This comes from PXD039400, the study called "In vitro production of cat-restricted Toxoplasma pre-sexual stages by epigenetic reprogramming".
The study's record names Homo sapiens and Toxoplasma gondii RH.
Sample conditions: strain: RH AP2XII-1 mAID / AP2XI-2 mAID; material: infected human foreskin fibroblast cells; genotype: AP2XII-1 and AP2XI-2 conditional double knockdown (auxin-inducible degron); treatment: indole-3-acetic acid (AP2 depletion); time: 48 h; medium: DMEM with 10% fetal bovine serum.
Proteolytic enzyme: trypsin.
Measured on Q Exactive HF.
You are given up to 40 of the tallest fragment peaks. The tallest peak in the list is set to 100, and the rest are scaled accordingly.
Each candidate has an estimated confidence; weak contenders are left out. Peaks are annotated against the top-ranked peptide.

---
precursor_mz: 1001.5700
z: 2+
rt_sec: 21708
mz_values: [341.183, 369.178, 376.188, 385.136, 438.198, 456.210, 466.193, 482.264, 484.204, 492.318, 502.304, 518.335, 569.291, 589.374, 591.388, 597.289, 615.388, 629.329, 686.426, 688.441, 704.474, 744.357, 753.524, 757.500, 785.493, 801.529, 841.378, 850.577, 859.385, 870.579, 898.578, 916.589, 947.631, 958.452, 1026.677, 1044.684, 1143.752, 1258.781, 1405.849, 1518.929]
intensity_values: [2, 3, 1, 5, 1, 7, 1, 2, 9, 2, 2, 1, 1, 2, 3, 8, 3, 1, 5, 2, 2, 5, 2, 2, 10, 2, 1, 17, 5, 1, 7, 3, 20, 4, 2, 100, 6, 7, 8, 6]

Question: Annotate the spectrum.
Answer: 753.524 is y7 | 850.577 is y8 +P | 947.631 is y9 +P | 1044.684 is y10 +P | 1143.752 is y11 +V | 1258.781 is y12 +D | 1405.849 is y13 +F | 1518.929 is y14 +L | 385.136 is b4 | 484.204 is b5 +V | 597.289 is b6 +L | 744.357 is b7 +F | 859.385 is b8 +D | 958.452 is b9 +V | 466.193 is b5-H2O | 841.378 is b8-H2O | 456.210 is a5 | 569.291 is a6 | 369.178 is internal PDGV | 376.188 is internal LFD | 482.264 is internal PDGVL | 492.318 is internal PPILA | 502.304 is internal PPPPI | 518.335 is internal PPPIL | 589.374 is internal PPPILA | 591.388 is internal PPILAV | 615.388 is internal PPPPIL | 629.329 is internal PDGVLF

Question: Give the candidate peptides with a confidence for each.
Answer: DPDGVLFDVPPPPILAVLK
Conf.: confident, 99%
Competing matches: -

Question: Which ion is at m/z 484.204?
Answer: The peak at m/z 484.204 belongs to b5, i.e. the first 5 residues (DPDGV), charge 1+.

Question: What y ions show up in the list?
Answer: y7, y8, y9, y10, y11, y12, y13 and y14.